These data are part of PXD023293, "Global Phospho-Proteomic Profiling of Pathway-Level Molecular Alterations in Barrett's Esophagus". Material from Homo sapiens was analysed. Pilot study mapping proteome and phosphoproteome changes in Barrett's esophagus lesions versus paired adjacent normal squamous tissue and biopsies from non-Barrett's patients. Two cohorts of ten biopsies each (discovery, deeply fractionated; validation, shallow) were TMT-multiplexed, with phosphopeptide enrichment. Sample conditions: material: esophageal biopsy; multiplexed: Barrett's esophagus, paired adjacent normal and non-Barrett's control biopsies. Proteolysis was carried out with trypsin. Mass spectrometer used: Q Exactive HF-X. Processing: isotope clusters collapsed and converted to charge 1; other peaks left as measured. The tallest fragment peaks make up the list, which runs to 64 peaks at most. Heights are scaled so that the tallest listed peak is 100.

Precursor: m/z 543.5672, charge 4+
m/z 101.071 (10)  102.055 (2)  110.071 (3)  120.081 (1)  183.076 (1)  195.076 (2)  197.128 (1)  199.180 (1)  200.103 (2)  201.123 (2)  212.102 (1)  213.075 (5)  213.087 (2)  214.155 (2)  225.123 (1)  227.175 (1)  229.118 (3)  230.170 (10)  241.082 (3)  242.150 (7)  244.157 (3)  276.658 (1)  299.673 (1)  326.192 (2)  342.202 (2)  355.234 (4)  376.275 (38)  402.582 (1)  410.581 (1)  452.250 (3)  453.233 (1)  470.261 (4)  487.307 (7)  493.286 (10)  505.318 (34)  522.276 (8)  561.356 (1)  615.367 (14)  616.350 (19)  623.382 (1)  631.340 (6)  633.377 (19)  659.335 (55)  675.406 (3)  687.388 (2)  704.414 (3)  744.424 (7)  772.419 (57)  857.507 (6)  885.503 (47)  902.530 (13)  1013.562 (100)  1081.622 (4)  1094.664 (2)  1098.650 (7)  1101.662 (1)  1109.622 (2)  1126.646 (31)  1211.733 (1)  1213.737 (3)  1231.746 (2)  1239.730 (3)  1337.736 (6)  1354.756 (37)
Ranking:
#1 (+229.16)-YEHLLQLLDLAQEK(+229.16) - 99%
Modified residues: a TMT 6/10/11-plex tag on the N-terminus and a TMT 6/10/11-plex tag on K14 | Calculated monoisotopic mass: 2170.2403 Da | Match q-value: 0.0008 | From protein: Periplakin (PPL, O60437) | Residues: 597-610 | Observed mass: 2170.240 Da | Stretches of unproven order: Y1-E2
Fragment annotation: 1013.562 (b6); 772.419 (b4); 659.335 (b3); 885.503 (b5); 376.275 (y1); 1354.756 (b9); 505.318 (y2); 1126.646 (b7); 616.350 (y3-NH3); 633.377 (y3); 615.367 (y3-H2O); 101.071 (imm. Q); 230.170 (intact tag); 522.276 (b2); 242.150 (int(LQ)); 487.307 (y2-H2O); 1098.650 (a7); 744.424 (a4); 631.340 (a3); 1337.736 (b9-NH3); 857.507 (a5); 355.234 (int(LLQ)); 470.261 (int(QLLD)); 229.118 (int(LD)); 110.071 (imm. H); 1239.730 (b8); 704.414 (y4); 244.157 (y2-H2O++); 214.155 (int(LQ-CO)); 1109.622 (b7-NH3); 201.123 (int(LD-CO)); 687.388 (y4-NH3); 342.202 (int(LLD)); 200.103 (int(AQ)); 102.055 (imm. E); 227.175 (int(LL)); 1211.733 (a8); 199.180 (int(LL-CO))